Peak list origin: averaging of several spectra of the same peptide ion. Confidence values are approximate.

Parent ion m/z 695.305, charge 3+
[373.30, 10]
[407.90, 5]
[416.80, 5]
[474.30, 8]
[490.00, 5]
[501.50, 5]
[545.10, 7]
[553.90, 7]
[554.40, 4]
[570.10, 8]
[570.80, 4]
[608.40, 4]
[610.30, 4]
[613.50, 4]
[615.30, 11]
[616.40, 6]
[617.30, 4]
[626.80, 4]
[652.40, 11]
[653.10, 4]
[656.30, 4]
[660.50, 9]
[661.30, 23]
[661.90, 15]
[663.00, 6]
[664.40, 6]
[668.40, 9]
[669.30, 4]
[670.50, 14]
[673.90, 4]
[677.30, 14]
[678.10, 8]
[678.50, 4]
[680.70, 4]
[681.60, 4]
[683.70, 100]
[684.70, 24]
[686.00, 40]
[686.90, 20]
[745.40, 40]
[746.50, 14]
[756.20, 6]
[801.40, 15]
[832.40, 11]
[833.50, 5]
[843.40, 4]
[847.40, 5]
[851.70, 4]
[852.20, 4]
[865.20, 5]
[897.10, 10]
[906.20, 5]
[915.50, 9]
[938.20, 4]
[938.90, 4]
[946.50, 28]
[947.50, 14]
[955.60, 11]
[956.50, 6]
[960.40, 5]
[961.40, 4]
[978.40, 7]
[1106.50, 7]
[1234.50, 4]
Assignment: EDHPPC[+57.0215]EIC[+57.0215]NSPM[+15.9949]NLVR
Estimated confidence: 99%
Modifications: carbamidomethylation on C6, carbamidomethylation on C9 and oxidation on M13; Formula: C84H134N26O30S3; Calculated monoisotopic mass: 2082.8921 Da; Bond coverage: 8 of 16; Protein: Eukaryotic translation initiation factor 2 subunit gamma (tif213, Q09130); Taxon: Schizosaccharomyces pombe
Peak assignments: y4 at 501.50 | y6 at 745.40 | y6++ at 373.30 | y7 at 832.40 | y8 at 946.50 | y9 at 1106.50 | y9++ at 553.90 | y10++ at 610.30 | y16+++ at 652.40 | b7 at 865.20 | b8 at 978.40 | b10++ at 626.80 | b11++ at 670.50 | b16++ at 955.60 | b7-H2O at 847.40 | b8-H2O at 960.40 | b10-H2O at 1234.50 | b11-H2O++ at 661.30 | b15-H2O++ at 897.10 | y6 isotope at 746.50 | y7 isotope at 833.50 | y8 isotope at 947.50 | b8-H2O isotope at 961.40

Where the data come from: Biological source: Schizosaccharomyces pombe. Fragmentation type: CID. Low-resolution MS/MS; allow 0.5 m/z on fragment masses.